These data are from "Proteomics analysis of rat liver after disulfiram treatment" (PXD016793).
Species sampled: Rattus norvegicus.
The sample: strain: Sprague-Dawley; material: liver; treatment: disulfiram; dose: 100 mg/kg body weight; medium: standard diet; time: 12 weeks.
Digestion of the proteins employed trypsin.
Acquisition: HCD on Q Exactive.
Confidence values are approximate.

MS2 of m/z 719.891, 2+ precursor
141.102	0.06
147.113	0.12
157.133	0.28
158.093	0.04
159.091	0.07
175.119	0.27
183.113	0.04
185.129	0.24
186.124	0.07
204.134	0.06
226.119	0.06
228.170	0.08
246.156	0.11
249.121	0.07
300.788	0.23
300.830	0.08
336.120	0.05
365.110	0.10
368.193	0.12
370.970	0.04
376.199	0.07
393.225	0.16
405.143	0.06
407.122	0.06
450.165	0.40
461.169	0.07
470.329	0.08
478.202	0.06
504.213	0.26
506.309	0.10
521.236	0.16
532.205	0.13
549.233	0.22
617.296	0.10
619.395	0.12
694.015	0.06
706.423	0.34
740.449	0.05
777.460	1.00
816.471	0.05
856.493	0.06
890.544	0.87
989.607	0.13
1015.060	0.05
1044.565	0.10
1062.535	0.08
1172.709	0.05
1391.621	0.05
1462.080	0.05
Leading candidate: ALC[+47.9847]NVIASLIFAR - fairly high
Molecular formula: C63H107N17O19S
Explained intensity: 67%
Bond coverage: 11 of 12
Neutral mass: 1437.767 Da
Order not fixed by the main ion series: A1-L2
Peak annotations: 175.119 y1, 246.156 y2, 393.225 y3, 506.309 y4, 619.395 y5, 706.423 y6, 777.460 y7, 890.544 y8, 989.607 y9, 185.129 b2, 336.120 b3, 450.165 b4, 549.233 b5, 158.093 y1-17, 376.199 y3-17, 532.205 b5-17, 157.133 a2, 521.236 a5, 365.110 int C[+47.9847]NV